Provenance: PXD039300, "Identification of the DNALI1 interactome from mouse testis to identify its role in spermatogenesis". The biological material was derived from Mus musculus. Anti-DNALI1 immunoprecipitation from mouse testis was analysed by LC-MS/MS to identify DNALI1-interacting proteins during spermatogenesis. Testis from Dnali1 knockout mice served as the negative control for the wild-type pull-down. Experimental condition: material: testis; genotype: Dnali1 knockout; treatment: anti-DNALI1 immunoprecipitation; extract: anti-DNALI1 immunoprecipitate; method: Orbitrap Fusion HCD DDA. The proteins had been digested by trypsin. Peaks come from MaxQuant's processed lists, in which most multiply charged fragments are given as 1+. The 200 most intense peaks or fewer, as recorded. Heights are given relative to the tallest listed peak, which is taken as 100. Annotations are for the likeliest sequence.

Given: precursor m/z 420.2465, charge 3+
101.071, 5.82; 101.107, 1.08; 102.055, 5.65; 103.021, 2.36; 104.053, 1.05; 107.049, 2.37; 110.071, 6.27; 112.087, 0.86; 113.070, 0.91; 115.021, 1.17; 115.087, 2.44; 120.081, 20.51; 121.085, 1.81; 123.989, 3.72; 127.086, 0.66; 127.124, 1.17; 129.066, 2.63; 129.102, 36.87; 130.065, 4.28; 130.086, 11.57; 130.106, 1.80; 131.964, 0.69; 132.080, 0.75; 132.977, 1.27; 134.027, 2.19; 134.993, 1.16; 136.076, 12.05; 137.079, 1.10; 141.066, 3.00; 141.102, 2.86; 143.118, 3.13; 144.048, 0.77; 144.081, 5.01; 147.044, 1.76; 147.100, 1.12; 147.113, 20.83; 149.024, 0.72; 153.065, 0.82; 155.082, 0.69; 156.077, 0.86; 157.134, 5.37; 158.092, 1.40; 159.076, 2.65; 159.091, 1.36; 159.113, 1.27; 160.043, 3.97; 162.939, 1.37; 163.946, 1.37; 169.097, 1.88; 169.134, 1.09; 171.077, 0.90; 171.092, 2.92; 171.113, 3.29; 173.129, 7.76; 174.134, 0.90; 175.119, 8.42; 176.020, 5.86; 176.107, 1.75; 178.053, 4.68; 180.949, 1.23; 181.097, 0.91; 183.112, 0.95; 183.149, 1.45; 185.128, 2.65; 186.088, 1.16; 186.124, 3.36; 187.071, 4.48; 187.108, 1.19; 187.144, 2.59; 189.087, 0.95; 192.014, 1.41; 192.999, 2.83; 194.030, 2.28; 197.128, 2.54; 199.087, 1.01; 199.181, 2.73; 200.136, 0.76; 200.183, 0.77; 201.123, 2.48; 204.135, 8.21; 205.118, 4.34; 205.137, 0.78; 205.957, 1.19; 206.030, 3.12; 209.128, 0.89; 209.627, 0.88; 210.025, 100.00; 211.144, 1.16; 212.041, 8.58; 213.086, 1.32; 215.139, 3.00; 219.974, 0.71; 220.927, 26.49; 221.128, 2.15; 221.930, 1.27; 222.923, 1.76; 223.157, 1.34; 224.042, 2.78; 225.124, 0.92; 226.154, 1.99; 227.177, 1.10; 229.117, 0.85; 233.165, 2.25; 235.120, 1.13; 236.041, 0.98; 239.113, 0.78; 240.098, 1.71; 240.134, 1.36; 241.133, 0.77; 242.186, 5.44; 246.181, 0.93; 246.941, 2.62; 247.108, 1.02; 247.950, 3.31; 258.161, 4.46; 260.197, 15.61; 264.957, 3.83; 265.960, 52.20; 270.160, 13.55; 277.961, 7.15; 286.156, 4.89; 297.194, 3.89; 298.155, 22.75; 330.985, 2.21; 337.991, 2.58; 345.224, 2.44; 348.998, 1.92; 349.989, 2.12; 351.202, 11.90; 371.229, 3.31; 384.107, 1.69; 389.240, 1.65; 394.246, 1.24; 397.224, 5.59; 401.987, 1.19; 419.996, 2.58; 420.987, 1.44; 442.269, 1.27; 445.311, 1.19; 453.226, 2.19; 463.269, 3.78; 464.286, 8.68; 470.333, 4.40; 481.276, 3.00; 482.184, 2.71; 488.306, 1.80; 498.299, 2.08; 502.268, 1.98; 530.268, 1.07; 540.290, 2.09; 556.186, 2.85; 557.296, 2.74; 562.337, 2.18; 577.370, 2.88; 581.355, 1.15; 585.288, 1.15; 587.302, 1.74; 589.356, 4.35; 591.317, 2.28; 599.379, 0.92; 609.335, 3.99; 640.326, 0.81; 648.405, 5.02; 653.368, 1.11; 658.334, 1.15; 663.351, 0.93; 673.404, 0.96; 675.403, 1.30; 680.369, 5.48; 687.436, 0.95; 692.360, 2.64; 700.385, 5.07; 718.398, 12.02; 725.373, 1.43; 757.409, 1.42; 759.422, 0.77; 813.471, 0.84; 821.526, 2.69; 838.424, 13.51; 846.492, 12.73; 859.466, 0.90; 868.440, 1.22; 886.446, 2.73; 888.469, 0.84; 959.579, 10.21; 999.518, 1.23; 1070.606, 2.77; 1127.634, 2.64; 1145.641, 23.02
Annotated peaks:
147.113 → y1 +K
260.197 → y2 +L
389.240 → y3 +E
488.306 → y4 +V
589.356 → y5 +T
718.398 → y6 +E
846.492 → y7 +K
959.579 → y8 +L
1145.641 → y10 +GE
171.113 → b2 +LG
129.102 → y1-H2O
130.086 → y1-NH3
242.186 → y2-H2O
371.229 → y3-H2O
700.385 → y6-H2O
1070.606 → y9-H2O
1127.634 → y10-H2O
143.118 → a2
101.107 → immonium K
102.055 → immonium E
130.106 → y1-H2O iso1
Interpretation: LGELKETVELK - very strong
PTMs: none
Elemental formula: C56H99N13O19
Precursor mass error: -0.3 ppm
Matched intensity: 23%
Bonds covered: 10 of 10
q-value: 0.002
Source protein: Golgin subfamily A member 2 (Golga2, Q921M4)
Position in protein: 591-601
Organism: Mus musculus
Measured neutral mass: 1257.718 Da
Residues the ladder does not order: none